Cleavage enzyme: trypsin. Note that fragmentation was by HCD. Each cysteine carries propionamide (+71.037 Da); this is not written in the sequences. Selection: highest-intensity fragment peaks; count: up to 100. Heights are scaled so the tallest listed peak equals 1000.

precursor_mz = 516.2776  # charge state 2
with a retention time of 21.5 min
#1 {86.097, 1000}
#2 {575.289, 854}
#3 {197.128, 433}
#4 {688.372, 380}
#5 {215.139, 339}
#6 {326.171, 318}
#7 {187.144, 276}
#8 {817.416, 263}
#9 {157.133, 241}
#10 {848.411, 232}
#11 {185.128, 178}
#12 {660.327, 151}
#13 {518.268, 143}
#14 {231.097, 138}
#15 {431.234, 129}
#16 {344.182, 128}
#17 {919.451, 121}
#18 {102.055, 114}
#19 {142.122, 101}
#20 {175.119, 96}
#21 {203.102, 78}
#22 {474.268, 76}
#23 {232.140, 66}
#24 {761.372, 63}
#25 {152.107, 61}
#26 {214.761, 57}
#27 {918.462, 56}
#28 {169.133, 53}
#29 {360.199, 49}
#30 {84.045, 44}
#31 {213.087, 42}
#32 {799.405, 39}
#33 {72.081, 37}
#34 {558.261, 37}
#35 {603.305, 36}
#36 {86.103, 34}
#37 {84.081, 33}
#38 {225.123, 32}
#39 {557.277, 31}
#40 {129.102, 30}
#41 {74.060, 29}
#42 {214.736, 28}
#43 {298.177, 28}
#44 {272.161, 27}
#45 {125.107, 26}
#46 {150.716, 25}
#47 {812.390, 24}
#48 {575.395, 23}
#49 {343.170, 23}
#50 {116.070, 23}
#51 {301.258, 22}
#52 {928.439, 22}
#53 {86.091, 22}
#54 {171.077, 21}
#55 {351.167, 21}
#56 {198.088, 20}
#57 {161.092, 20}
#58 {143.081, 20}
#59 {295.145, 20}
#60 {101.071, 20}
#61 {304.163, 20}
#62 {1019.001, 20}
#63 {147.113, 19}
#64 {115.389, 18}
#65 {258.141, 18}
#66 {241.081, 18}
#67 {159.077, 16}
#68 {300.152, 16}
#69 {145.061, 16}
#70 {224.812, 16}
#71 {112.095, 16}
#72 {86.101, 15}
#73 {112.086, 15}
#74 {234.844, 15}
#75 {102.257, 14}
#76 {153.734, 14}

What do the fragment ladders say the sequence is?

The neutral mass of the precursor (m/z 516.2776, 2+) is 1030.541 Da.

Take water plus a proton (19.018) as the start and read the y series from the C-terminus:
y1 175.119: +156.101 = R
y2 232.140: +57.021 = G
y3 360.199: +128.059 = Q
y4 431.234: +71.035 = A
y5 518.268: +87.034 = S
y6 575.289: +57.021 = G
y7 688.372: +113.083 = L/I
y8 817.416: +129.044 = E
y9 918.462: +101.046 = T
Intact peptide (MH+) less the final y ion: 113.09 = L/I

b series, N-terminal end first, starting from the mass of a proton (1.007):
b2 215.139: +214.132 = perhaps L/I + T (order unknown)
b3 344.182: +129.043 = E

The peptide assignment is LTEIGSAQGR, for which the calculated mass is 1030.541 Da. The steps do not tell L from I, so the letters chosen there are not shown by the ladders.

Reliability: near certain
Fragment ions: immonium T 74.060, immonium E-H2O 84.045, immonium L/I 86.097, immonium Q 101.071, immonium E 102.055, immonium R-NH3 112.086, int GS 145.061, int SA 159.077, y1 175.119, a2 187.144, b2-H2O 197.128, int TE-CO 203.102, int TE-H2O 213.087, b2 215.139, int TE 231.097, y2 232.140, b3-H2O 326.171, y3-NH3 343.170, b3 344.182, y3 360.199, y4 431.234, y5 518.268, y6-H2O 557.277, y6-NH3 558.261, y6 575.289, y7 688.372, y8-H2O 799.405, y8 817.416, y9 918.462